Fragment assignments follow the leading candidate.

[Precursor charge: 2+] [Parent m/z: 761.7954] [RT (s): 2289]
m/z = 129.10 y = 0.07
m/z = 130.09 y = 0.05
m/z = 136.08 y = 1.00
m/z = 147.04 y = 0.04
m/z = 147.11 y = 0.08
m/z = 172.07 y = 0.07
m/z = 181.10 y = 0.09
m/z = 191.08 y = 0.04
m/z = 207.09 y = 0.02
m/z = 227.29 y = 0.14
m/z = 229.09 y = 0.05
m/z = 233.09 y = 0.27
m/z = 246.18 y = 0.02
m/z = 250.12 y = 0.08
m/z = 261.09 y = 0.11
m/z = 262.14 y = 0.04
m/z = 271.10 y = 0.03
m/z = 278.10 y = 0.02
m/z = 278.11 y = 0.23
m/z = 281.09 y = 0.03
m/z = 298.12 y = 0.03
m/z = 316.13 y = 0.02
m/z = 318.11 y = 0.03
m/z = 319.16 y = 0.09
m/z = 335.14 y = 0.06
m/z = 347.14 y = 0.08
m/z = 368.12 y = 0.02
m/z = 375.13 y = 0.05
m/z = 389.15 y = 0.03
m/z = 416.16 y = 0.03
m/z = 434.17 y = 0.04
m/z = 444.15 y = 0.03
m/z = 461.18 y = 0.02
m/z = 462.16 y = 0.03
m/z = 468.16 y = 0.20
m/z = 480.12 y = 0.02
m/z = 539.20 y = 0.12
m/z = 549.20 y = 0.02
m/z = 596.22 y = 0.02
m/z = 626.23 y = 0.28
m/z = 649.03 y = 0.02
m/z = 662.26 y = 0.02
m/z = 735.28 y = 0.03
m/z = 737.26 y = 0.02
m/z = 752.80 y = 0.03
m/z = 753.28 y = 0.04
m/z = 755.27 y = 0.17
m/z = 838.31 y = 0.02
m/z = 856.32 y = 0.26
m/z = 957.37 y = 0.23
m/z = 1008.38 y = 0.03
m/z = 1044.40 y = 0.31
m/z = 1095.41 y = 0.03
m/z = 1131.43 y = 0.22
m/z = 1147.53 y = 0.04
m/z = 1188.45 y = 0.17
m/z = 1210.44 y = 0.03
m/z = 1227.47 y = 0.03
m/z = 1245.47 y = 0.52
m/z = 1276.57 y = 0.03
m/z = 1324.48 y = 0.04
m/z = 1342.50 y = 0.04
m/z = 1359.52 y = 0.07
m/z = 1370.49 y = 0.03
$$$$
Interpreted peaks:
* 129.10 = y1-H2O+
* 130.09 = y1-NH3+
* 136.08 = immonium Y
* 147.11 = y1+
* 172.07 = int. NG
* 229.09 = int. NGG
* 250.12 = a2+
* 261.09 = b2-NH3+
* 262.14 = y2+
* 278.11 = b2+
* 316.13 = int. NGGS
* 318.11 = b3-NH3+
* 319.16 = y3+
* 335.14 = b3+
* 375.13 = b4-NH3+
* 461.18 = b5-H2O+
* 462.16 = b5-NH3+
* 468.16 = y4+
* 539.20 = y5+
* 549.20 = b6-NH3+
* 626.23 = y6+
* 737.26 = y7-H2O+
* 752.80 = precursor-H2O++
* 753.28 = precursor-NH3++
* 755.27 = y7+
* 838.31 = y8-H2O+
* 856.32 = y8+
* 957.37 = y9+
* 1044.40 = y10+
* 1131.43 = y11+
* 1188.45 = y12+
* 1227.47 = y13-H2O+
* 1245.47 = y13+
* 1342.50 = y14-NH3+
* 1359.52 = y14+
Ranking:
1. YNGGSSTTESAC(mmts)GDK, probability 99%
Mods: methylthio (MMTS) blocking on C12; Monoisotopic mass: 1521.5712 Da; Precursor mass error: +3.3 ppm; Matched intensity: 79%; Backbone bonds with an ion: 14 of 14; Taxon: Arabidopsis thaliana; Order taken from the database: none

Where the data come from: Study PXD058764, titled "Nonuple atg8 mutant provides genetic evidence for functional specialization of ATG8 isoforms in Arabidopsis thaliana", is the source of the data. The sample originates from Arabidopsis thaliana. The sample: strain: Col-0; material: seedlings, 7-day-old; extract: streptavidin pull-down of biotinylated proteins, on-bead trypsin digest. Proteolytic enzyme: trypsin. The mass spectrometer used was Orbitrap Exploris 480, with HCD as the fragmentation method.